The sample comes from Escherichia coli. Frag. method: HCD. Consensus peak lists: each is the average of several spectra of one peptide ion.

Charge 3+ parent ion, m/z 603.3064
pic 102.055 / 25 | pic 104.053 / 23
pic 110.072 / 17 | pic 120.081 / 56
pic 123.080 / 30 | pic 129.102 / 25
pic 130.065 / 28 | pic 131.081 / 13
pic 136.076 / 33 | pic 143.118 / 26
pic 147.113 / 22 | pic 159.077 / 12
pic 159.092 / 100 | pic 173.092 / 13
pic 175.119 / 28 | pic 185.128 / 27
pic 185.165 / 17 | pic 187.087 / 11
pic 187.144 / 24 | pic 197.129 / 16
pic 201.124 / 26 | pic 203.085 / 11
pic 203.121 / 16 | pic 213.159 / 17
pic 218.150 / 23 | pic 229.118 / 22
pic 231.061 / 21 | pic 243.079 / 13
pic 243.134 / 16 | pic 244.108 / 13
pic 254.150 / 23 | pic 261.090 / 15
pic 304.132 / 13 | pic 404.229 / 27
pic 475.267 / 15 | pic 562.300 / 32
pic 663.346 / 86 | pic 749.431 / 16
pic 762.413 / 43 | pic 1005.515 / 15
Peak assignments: 147.113 = y1 | 218.150 = y2 | 404.229 = y3 | 475.267 = y4 | 562.300 = y5 | 663.346 = y6 | 762.413 = y7 | 1005.515 = y9 | 159.077 = b2 | 129.102 = y1-H2O | 201.124 = y2-NH3 | 254.150 = b3-H2O | 131.081 = a2 | 173.092 = int. TA | 203.085 = int. AM | 229.118 = int. VE | 244.108 = int. GW | 304.132 = int. TAM | 102.055 = imm. E | 104.053 = imm. M | 159.092 = imm. W
Possible sequences:
#1 GTITAMVEGWVTSAWAK (99%)
Modifications: none
Protein's organism: Escherichia coli
Residues whose order the peaks leave open: G1-T2, I3-E8, G9-W10